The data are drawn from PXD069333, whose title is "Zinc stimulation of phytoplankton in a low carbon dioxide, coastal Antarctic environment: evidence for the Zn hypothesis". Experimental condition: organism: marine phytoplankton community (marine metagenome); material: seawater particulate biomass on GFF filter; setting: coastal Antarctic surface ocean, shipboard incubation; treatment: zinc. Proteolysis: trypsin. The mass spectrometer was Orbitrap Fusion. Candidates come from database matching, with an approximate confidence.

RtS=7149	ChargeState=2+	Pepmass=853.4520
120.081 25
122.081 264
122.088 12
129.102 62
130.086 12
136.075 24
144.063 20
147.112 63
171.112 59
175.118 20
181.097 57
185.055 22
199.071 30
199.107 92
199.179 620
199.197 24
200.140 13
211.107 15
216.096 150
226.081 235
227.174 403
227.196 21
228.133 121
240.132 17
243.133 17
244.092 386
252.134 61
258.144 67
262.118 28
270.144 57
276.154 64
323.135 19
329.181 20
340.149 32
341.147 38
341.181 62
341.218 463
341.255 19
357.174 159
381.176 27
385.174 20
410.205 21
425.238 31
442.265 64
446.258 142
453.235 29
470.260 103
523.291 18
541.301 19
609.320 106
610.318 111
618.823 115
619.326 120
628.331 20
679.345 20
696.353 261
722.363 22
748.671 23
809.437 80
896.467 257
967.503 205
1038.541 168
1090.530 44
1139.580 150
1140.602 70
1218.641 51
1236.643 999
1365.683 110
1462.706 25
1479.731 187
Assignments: 1236.643 is y12, 199.179 is a2, 341.218 is b3, 227.174 is b2, 244.092 is int. NE, 696.353 is y6, 896.467 is y8, 226.081 is int. NE-H2O, 967.503 is y9, 1479.731 is y14, 1038.541 is y10, 357.174 is int. INE, 216.096 is int. NE-CO, 1139.580 is y11, 446.258 is y4, 228.133 is int. IN, 619.326 is y12²⁺ isotope, 618.823 is y12²⁺, 1365.683 is y13, 609.320 is y5, 470.260 is b4, 199.107 is int. PT, 809.437 is y7, 258.144 is y2-H2O, 442.265 is a4, 276.154 is y2, 147.112 is y1, 129.102 is y1-H2O, 341.181 is int. PTAA, 252.134 is int. PTA-H2O, 171.112 is int. GL, 270.144 is int. PTA, 181.097 is int. PT-H2O, 1218.641 is y12-H2O, 453.235 is b4-NH3, 1462.706 is y14-NH3, 136.075 is immonium Y, 722.363 is b7-NH3, 243.133 is int. LE, 200.140 is int. IN-CO, 130.086 is y1-NH3
Candidates:
1. IINEPTAASLSYGLEK [very high]
Mods: none
Calculated mass: 1704.8934 Da
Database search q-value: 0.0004
Precursor neutral mass: 1704.889 Da
Residues the ladder does not order: G13-L14